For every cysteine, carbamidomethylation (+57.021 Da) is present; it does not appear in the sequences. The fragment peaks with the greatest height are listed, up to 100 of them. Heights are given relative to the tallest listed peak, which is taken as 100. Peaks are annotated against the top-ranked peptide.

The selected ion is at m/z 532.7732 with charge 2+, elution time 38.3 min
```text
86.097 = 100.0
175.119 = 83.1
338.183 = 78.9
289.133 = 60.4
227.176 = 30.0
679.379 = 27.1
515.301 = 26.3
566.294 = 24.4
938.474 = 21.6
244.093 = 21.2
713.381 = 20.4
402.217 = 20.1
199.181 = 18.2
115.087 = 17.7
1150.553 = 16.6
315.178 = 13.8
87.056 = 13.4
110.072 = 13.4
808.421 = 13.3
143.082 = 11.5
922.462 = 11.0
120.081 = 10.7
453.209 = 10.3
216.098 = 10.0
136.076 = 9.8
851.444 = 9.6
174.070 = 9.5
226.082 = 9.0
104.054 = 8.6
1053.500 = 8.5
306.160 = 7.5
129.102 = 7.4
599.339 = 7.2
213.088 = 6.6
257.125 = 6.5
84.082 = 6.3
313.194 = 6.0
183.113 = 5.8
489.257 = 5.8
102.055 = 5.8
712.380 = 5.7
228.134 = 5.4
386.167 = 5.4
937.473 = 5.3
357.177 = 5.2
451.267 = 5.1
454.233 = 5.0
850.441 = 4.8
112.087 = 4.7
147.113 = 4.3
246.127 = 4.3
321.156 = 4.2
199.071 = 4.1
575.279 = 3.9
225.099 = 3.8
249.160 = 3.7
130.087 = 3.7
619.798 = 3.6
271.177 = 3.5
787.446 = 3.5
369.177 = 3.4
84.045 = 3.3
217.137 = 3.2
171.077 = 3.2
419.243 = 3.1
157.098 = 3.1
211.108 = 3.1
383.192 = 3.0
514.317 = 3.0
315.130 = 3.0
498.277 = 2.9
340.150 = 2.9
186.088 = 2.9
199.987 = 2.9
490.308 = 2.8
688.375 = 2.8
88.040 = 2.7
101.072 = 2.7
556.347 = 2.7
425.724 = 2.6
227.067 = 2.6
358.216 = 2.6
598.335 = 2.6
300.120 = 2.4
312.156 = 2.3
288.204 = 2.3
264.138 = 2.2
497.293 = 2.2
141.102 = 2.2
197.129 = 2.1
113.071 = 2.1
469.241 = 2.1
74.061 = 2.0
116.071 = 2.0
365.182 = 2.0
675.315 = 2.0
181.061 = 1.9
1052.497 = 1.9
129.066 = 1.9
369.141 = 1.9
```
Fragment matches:
mz,ion
175.119,y1
338.183,y2
453.209,y3
566.294,y4
679.379,y5
808.421,y6
922.462,y7
143.082,b2
257.125,b3
386.167,b4
321.156,y2-NH3
369.141,b4-NH3
115.087,a2
186.088,int(AN)
199.181,int(II-CO)
216.098,int(NE-CO)
226.082,int(NE-H2O)
227.176,int(II)
244.093,int(NE)
315.130,int(ANE)
84.045,immonium E-H2O
86.097,immonium L/I
87.056,immonium N
88.040,immonium D
102.055,immonium E
112.087,immonium R-NH3
136.076,immonium Y
Best candidate: AANEIIDYR, very high
Elemental formula: C46H73N13O16 | Precursor mass error: +1.9 ppm | Intensity explained: 54% | Bond coverage: 7 of 8 | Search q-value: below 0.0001 | Source protein: PASTA domain-containing protein (FUT82_09325, A0A0B7GWH7) | Protein positions: 533-541
Apparently also in the isolation window: INESPDSHNFYLR [z=3] - b2 228.134, y2 288.204, b3 357.177, y3 451.267, y4 598.335, y5 712.380

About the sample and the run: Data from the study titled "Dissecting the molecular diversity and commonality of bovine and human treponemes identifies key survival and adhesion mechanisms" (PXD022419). Digested with trypsin. Mass spectrometer used: Q Exactive.